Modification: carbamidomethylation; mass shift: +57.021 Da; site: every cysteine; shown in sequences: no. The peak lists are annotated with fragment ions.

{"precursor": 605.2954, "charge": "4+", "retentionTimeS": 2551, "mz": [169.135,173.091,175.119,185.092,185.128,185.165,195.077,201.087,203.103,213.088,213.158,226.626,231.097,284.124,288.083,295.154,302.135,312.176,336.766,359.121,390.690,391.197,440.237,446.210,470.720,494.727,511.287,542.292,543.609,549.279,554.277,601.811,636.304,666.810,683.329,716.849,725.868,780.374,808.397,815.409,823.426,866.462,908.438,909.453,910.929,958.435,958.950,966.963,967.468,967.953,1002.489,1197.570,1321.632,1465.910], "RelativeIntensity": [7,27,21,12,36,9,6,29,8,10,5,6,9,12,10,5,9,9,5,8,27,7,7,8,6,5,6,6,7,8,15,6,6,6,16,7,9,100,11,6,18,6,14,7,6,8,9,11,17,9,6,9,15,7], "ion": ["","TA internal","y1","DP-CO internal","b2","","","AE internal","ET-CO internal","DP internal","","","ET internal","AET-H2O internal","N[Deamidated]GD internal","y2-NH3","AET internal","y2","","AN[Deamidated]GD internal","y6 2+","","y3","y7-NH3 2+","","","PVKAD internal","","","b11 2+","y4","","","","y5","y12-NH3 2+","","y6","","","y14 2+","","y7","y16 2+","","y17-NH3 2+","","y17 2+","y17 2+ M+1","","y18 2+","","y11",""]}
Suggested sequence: IAETAN[Deamidated]GDPVKADLNQPENQHR, probability 98%
Modifications: deamidation on N6
Molecular formula: C100H160N32O38
Calculated monoisotopic mass: 2417.1571 Da
Mass error: -1.9 ppm
From protein: Competence-damage protein (Rmet_2064, Q1LLN3)
Neutral mass: 2417.152 Da

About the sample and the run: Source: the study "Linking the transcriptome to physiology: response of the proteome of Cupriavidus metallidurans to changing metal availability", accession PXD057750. The sample is from Cupriavidus metallidurans CH34. Experimental condition: medium: Tris-buffered mineral salt medium with sodium gluconate. The sample was digested using trypsin. Acquired on Orbitrap Exploris 480 with HCD.